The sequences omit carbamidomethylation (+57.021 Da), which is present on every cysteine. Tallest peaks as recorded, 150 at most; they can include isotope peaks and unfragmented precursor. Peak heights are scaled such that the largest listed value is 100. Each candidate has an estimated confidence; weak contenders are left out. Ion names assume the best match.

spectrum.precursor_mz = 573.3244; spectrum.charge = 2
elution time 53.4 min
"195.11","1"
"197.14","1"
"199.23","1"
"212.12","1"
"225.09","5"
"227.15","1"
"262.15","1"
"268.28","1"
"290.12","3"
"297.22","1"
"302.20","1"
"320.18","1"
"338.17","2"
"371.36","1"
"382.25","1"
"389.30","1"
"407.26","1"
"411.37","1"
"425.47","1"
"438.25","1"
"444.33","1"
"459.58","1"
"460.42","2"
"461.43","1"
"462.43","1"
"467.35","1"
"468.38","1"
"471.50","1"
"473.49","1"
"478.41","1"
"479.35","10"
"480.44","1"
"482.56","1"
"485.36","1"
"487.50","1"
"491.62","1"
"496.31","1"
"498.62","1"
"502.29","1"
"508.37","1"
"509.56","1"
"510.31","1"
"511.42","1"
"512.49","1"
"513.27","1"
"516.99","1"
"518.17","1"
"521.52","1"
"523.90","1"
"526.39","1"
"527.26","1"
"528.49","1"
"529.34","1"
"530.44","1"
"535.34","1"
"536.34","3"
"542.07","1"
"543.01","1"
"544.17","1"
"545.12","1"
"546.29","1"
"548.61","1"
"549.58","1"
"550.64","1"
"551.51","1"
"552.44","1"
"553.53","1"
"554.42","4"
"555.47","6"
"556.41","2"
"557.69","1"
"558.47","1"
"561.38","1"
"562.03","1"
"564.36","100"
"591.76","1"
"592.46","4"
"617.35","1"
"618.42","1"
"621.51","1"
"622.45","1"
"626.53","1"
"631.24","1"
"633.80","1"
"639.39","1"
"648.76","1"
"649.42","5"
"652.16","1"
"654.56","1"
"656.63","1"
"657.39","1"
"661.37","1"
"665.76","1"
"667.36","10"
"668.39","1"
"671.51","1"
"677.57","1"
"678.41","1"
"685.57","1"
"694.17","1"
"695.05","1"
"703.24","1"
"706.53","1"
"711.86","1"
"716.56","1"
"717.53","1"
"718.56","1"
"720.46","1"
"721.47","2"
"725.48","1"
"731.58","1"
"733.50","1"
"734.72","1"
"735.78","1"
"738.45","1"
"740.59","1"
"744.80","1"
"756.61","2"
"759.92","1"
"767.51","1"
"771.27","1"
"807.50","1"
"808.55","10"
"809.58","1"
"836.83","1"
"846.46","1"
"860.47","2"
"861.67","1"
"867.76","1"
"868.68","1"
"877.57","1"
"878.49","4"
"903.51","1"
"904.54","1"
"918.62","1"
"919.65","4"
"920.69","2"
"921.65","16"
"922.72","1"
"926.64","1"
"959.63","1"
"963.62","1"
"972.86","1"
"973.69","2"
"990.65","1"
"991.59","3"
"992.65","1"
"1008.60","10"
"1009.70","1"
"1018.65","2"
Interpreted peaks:
| m/z | ion |
|---|---|
| 564.36 | parent-18^2 |
| 921.65 | y8 |
| 808.55 | y7 |
| 1008.60 | y9 |
| 479.35 | y4 |
| 667.36 | b6 |
| 225.09 | b2 |
| 649.42 | b6-18 |
| 592.46 | y5 |
| 554.42 | b5 |
| 878.49 | b8 |
| 536.34 | b5-18 |
| 860.47 | b8-18 |
| 721.47 | y6 |
| 973.69 | b9-18 |
| 922.72 | y8 M+1 |
| 809.58 | y7 M+1 |
| 668.39 | b6 M+1 |
| 1009.70 | y9 M+1 |
| 480.44 | y4 M+1 |
| 861.67 | b8-18 M+1 |
Proposed peptides:
1. HSISEIPNIK(+8)	confident, 99%
Calculated mass: 1144.6332 Da | Precursor mass error: +0.9 ppm | Bonds covered: 7 of 9 | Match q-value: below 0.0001 | Protein's organism: Staphylococcus aureus | Neutral mass: 1144.634 Da | Order not fixed by the main ion series: P7-N8, I9-K10

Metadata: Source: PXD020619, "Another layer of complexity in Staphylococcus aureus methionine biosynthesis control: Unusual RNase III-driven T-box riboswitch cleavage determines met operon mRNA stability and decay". The sample under study is from Staphylococcus aureus subsp. aureus str. Newman. The peptides come from proteins digested with trypsin. Fragment ions were generated by CID. MS2 resolution: low (0.5 m/z tolerance).